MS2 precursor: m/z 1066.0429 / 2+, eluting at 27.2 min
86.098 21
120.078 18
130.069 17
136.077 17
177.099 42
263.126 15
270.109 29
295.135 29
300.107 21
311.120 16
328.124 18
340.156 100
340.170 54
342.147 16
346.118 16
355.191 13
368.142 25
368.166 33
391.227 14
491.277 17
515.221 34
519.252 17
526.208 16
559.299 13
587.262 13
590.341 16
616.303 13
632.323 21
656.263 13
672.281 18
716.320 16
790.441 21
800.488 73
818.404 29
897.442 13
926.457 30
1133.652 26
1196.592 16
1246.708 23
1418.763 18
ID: [Carbamidomethyl]-FYFTPGDLGFEPIVTSVGK 35%
Peak identities:
86.098 21 immonium L/I
120.078 18 immonium F
130.069 17 unknown
136.077 17 immonium Y
177.099 42 a1
263.126 15 unknown
270.109 29 internal PGD
295.135 29 unknown
300.107 21 unknown
311.120 16 unknown
328.124 18 unknown
340.156 100 unknown
340.170 54 a2
342.147 16 unknown
346.118 16 unknown
355.191 13 unknown
368.142 25 unknown
368.166 33 b2
391.227 14 unknown
491.277 17 y5
515.221 34 b3
519.252 17 unknown
526.208 16 unknown
559.299 13 unknown
587.262 13 unknown
590.341 16 y6
616.303 13 unknown
632.323 21 unknown
656.263 13 unknown
672.281 18 unknown
716.320 16 unknown
790.441 21 unknown
800.488 73 y8
818.404 29 unknown
897.442 13 unknown
926.457 30 unknown
1133.652 26 unknown
1196.592 16 unknown
1246.708 23 y12
1418.763 18 y14

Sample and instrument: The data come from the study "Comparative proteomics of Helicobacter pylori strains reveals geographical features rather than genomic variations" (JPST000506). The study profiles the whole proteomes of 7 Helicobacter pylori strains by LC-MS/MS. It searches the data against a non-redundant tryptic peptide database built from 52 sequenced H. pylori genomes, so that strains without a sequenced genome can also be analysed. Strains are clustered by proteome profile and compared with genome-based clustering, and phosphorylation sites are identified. Sample details: organism: Helicobacter pylori. The sample was digested using trypsin.